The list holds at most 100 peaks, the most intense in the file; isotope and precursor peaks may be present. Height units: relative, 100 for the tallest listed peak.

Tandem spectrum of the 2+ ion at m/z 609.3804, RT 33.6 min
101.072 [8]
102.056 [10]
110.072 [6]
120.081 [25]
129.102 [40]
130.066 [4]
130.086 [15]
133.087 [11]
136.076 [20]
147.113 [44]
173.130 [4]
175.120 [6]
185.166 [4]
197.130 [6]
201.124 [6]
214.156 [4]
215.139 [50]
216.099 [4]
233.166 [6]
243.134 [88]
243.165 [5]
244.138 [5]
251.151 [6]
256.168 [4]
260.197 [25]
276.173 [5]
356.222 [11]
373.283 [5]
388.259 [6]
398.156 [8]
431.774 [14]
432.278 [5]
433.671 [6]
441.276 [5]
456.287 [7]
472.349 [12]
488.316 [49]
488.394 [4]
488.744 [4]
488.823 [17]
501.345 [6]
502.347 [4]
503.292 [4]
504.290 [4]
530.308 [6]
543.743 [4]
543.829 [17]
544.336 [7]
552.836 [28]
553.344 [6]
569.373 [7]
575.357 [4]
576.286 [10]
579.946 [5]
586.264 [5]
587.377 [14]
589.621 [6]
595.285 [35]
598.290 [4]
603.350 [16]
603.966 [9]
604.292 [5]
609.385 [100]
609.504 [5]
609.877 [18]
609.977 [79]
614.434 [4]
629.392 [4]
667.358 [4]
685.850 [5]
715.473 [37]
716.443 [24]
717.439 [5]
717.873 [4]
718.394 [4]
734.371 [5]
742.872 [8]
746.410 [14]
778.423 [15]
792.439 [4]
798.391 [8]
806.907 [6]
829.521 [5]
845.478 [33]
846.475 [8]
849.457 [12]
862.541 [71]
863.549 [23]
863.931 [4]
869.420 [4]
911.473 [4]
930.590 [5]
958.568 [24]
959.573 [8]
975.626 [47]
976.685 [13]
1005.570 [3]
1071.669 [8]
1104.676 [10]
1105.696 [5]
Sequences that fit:
  LEIFKDVILK, confident
Calculated monoisotopic mass: 1216.7431 Da
Precursor error: +2.6 ppm
Share of listed intensity explained: 53%
Bond coverage: 9 of 9
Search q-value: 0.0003
Source protein: Phosphoglycerate kinase (pgk, F0RHC6)
Protein positions: 301-310
Specificity: one end was not made by the enzyme
Order not shown by the fragments: none
Interpreted peaks: 243.134 -> b2, 862.541 -> y7, 215.139 -> a2, 488.316 -> y8^2, 975.626 -> y8, 147.113 -> y1, 129.102 -> y1-H2O, 715.473 -> y6, 845.478 -> b7, 552.836 -> y9^2, 260.197 -> y2, 120.081 -> immonium F, 958.568 -> b8, 863.549 -> y7 iso1, 543.829 -> y9-H2O^2, 130.086 -> y1-NH3, 746.410 -> b6, 587.377 -> y5, 431.774 -> y7^2, 472.349 -> y4, 356.222 -> b3, 102.056 -> immonium E, 1104.676 -> y9, 846.475 -> b7 iso1, 959.573 -> b8 iso1, 569.373 -> y5-H2O, 432.278 -> y7^2 iso1, 276.173 -> int. FK, 244.138 -> b2 iso1, 373.283 -> y3, 503.292 -> b4

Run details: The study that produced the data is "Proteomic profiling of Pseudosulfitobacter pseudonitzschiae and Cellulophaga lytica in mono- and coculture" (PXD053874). The study's record names Cellulophaga lytica and Pseudosulfitobacter pseudonitzschiae. Proteolysis: trypsin. Setup: Orbitrap Exploris 480, HCD.